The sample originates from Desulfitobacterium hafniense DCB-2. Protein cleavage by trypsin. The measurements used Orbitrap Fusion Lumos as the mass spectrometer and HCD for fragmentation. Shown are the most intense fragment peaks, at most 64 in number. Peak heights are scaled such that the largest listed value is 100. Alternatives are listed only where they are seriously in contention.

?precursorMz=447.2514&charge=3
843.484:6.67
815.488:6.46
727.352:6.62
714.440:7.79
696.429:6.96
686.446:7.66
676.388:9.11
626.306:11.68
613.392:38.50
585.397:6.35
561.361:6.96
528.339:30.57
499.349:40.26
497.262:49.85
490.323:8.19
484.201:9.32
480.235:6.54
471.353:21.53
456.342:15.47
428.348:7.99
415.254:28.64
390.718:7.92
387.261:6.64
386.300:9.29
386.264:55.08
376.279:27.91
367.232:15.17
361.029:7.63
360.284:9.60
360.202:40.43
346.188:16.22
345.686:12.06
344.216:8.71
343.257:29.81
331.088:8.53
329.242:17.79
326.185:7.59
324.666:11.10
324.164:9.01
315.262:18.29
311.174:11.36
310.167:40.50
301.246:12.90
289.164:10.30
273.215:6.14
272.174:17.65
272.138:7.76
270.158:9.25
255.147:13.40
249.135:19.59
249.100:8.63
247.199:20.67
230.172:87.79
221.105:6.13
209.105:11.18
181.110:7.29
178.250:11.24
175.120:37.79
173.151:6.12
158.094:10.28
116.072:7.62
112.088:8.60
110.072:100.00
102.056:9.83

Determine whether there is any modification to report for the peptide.
Yes. What should be reported: a TMT 6/10/11-plex tag on the N-terminus.

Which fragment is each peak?
175.120 = y1 | 289.164 = y2 | 360.202 = y3 | 497.262 = y4 | 249.135 = y4^2 | 626.306 = y5 | 727.352 = y6 | 329.242 = b1 | 386.264 = b2 | 499.349 = b3 | 613.392 = b4 | 714.440 = b5 | 843.484 = b6 | 158.094 = y1-NH3 | 272.138 = y2-NH3 | 480.235 = y4-NH3 | 696.429 = b5-H2O | 301.246 = a1 | 471.353 = a3 | 585.397 = a4 | 686.446 = a5 | 815.488 = a6 | 181.110 = HA-CO internal | 209.105 = HA internal | 102.056 = imm(E) | 110.072 = imm(H) | 112.088 = imm(R-NH3) | 230.172 = cleaved tag

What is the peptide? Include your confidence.
[TMT6plex]-VGLNTEHANR
Est. probability: 0.99
Other possibilities: n/a

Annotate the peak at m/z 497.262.
The signal at m/z 497.262 is annotated y4: the last 4 residues (HANR), charge 1+.